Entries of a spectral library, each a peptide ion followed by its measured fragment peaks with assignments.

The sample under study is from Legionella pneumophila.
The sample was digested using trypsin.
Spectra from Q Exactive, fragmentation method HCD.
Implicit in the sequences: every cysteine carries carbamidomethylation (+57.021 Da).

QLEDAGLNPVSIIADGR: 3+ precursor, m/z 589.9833
120.081 : 16
133.086 : 12
166.087 : 7
169.134 : 28 <int. PV-CO>
173.129 : 5 <int. SI-CO>
183.150 : 4
197.129 : 15 <int. PV>
201.087 : 8
201.124 : 6 <int. SI>
211.145 : 5
214.155 : 5 <a2>
215.139 : 7
225.124 : 5 <b2-NH3>
232.141 : 40 <y2>
242.150 : 5 <b2>
263.139 : 37
266.150 : 10 <y5²⁺>
277.119 : 5
284.161 : 6 <int. PVS>
302.365 : 12
312.192 : 5
329.150 : 5
347.168 : 6 <y3>
376.223 : 5
418.205 : 19 <y4>
469.194 : 5 <b4-NH3>
477.272 : 7
531.290 : 31 <y5>
596.269 : 6 <b6-H2O>
597.251 : 8 <b6-NH3>
614.279 : 12 <b6>
644.374 : 14 <y6>
709.352 : 5 <b7-H2O>
727.363 : 9 <b7>
731.406 : 100 <y7>
823.396 : 12 <b8-H2O>
824.383 : 6 <b8-NH3>
830.475 : 8 <y8>
841.407 : 24 <b8>
927.528 : 17 <y9>
ID confidence: confident, 99%

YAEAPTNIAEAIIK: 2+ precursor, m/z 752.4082
120.081 : 9
129.102 : 7 <y1-H2O>
136.076 : 60 <imm. Y>
143.118 : 6
147.113 : 11 <y1>
171.113 : 10
173.092 : 7 <int. AE-CO>
182.081 : 6
189.087 : 8
201.087 : 23 <int. AE>
207.113 : 69 <a2>
217.082 : 9
230.077 : 6
235.108 : 88 <b2>
260.197 : 9 <y2>
263.139 : 14
272.124 : 17 <int. AEA>
274.103 : 11
302.365 : 12
313.150 : 7 <int. PTN>
336.155 : 6 <a3>
364.150 : 63 <b3>
426.235 : 9 <int. PTNI>
435.187 : 20 <b4>
444.318 : 10 <y4>
535.316 : 25 <y10²⁺>
570.835 : 7 <y11²⁺>
573.360 : 7 <y5>
626.314 : 7 <int. PTNIAE>
644.398 : 24 <y6>
697.352 : 18
757.482 : 9 <y7>
810.436 : 18
870.359 : 10
871.525 : 11 <y8>
923.521 : 5
972.572 : 10 <y9>
1069.625 : 100 <y10>
1140.663 : 19 <y11>
1269.706 : 10 <y12>
ID confidence: confident, 99%